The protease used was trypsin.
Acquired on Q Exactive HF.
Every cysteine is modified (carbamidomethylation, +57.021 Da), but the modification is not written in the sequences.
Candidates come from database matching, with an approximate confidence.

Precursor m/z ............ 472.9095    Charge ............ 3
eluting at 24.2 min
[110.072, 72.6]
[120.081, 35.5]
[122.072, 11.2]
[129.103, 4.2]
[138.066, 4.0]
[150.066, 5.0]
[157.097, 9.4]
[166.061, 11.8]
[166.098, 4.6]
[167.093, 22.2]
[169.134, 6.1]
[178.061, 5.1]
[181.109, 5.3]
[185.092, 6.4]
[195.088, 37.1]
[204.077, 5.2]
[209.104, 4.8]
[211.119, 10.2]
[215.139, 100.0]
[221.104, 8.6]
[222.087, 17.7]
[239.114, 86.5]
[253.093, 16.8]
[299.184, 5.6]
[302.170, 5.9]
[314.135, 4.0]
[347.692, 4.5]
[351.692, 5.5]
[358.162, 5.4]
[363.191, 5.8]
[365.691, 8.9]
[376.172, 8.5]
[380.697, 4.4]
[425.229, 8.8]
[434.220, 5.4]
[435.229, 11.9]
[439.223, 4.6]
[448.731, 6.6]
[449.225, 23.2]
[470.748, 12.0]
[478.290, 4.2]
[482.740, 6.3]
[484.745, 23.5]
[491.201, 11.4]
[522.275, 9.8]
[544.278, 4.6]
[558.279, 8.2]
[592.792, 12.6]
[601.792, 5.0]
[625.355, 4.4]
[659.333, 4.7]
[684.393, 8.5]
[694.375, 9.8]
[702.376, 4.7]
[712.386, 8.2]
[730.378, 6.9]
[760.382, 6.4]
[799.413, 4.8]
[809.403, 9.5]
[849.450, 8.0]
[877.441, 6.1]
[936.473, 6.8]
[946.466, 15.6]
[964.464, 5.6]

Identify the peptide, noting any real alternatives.
THHDLRHAFSPV [confident]

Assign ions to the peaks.
immonium H at 110.072, immonium F at 120.081, internal SP-CO at 157.097, internal HA-CO at 181.109, internal SP at 185.092, internal HA at 209.104, a2 at 211.119, y2 at 215.139, b2-H2O at 221.104, b2 at 239.114, internal HD at 253.093, y3 at 302.170, b3-H2O at 358.162, b3 at 376.172, b6++ at 380.697, y11+++ at 439.223, b7++ at 449.225, internal LRHA at 478.290, b8++ at 484.745, b4 at 491.201, internal HDLR at 522.275, b9++ at 558.279, b10-H2O++ at 592.792, b10++ at 601.792, b6 at 760.382